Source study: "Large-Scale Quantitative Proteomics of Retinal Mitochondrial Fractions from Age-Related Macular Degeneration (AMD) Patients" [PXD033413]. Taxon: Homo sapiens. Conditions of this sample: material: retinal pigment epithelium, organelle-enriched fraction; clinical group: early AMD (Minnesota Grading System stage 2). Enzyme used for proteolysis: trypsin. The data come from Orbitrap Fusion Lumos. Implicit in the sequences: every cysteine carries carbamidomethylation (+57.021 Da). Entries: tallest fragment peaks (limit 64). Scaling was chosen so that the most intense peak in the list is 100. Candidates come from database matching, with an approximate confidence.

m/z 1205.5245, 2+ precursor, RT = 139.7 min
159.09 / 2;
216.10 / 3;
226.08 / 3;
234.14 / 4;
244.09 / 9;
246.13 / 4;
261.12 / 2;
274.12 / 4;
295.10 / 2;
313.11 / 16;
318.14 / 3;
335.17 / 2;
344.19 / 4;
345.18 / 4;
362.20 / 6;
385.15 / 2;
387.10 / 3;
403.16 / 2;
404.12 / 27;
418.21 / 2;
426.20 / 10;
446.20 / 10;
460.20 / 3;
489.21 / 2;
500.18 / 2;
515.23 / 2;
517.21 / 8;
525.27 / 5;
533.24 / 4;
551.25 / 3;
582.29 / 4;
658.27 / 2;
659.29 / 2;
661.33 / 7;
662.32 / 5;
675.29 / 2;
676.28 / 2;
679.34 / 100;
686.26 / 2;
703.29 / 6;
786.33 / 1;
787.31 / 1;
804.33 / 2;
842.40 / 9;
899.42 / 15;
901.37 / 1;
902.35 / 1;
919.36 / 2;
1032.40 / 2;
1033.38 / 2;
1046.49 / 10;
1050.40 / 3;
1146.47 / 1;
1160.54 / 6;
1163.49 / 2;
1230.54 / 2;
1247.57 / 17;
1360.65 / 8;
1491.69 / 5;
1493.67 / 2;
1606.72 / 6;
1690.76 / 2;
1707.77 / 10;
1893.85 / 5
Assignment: NECLWTDMLSNFGYPGYQSK
Est. probability: 0.99
PTMs: only the fixed ones
Formula: C107H152N26O34S2
Theoretical neutral mass: 2409.0406 Da
Mass error: -2.5 ppm
Share of listed intensity explained: 86%
Bond coverage: 17 of 19
Protein match: Metalloproteinase inhibitor 3 (TIMP3, P35625)
Position in protein: 161-180
Protein's organism: Homo sapiens
Observed mass: 2409.034 Da
Order not fixed by the main ion series: N1-E2, S19-K20
Assigned peaks: 234.14 [y(2)] | 362.20 [y(3)] | 525.27 [y(4)] | 582.29 [y(5)] | 679.34 [y(6)] | 842.40 [y(7)] | 899.42 [y(8)] | 1046.49 [y(9)] | 1160.54 [y(10)] | 1247.57 [y(11)] | 1360.65 [y(12)] | 1491.69 [y(13)] | 1606.72 [y(14)] | 1707.77 [y(15)] | 1893.85 [y(16)] | 244.09 [b(2)] | 404.12 [b(3)] | 517.21 [b(4)] | 703.29 [b(5)] | 804.33 [b(6)] | 919.36 [b(7)] | 1050.40 [b(8)] | 1163.49 [b(9)] | 344.19 [y(3)-H2O] | 345.18 [y(3)-NH3] | 661.33 [y(6)-H2O] | 1230.54 [y(11)-NH3] | 226.08 [b(2)-H2O] | 387.10 [b(3)-NH3] | 500.18 [b(4)-NH3] | 686.26 [b(5)-NH3] | 786.33 [b(6)-H2O] | 787.31 [b(6)-NH3] | 1032.40 [b(8)-H2O] | 1146.47 [b(9)-NH3] | 216.10 [a(2)] | 489.21 [a(4)] | 675.29 [a(5)] | 246.13 [CL-CO internal] | 274.12 [CL internal] | 318.14 [GYP internal] | 385.15 [ECL-H2O internal] | 403.16 [ECL internal] | 446.20 [MLSN internal] | 460.20 [CLW internal] | 533.24 [PGYQS internal] | 159.09 [W immonium]